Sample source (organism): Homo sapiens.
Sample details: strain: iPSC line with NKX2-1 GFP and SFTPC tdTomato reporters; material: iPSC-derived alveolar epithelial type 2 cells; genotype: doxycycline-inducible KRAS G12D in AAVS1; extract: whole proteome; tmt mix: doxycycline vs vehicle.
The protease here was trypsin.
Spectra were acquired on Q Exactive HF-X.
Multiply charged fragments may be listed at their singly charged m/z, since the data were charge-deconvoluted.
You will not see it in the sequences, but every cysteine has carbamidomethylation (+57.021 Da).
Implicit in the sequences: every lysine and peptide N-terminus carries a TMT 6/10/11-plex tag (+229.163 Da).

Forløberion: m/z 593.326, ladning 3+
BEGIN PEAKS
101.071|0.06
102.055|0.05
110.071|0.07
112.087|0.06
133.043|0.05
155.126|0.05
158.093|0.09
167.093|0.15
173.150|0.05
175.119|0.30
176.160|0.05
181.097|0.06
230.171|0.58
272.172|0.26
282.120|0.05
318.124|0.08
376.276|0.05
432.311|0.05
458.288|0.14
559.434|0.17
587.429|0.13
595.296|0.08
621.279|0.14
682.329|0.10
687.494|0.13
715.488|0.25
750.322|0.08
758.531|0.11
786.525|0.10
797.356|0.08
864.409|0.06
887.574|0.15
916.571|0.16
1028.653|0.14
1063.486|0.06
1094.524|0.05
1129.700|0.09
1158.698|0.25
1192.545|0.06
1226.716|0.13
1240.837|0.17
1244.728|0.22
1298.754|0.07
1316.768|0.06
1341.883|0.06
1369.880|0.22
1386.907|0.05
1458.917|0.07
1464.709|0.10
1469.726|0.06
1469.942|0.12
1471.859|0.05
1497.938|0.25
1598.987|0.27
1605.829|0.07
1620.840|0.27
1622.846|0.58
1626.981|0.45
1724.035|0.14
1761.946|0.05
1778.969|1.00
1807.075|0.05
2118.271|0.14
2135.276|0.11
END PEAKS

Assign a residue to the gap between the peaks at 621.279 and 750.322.
Spacing 129.043 -> glutamate (E), residue mass 129.043.

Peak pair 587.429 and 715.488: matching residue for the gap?
It works out to 128.059, which fits glutamine (Q) (residue mass 128.059).

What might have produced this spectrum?
KQAELESAQCR (0.99)

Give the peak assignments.
y1 (175.12), y5 (621.28), y6 (750.32), y9 (1063.49), b1 (587.43), b2 (715.49), b3 (786.53), b4++ (458.29), b5 (1028.65), b7 (1244.73), y1-NH3 (158.09), y2-NH3 (318.12), b7-H2O (1226.72), a1 (559.43), a2 (687.49), a3 (758.53), immonium Q (101.07), immonium E (102.06), immonium R-NH3 (112.09), immonium C(cam) (133.04), intact tag (230.17)

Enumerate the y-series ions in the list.
y1, y5, y6 and y9.

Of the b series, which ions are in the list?
b1, b2, b3, b4, b5 and b7.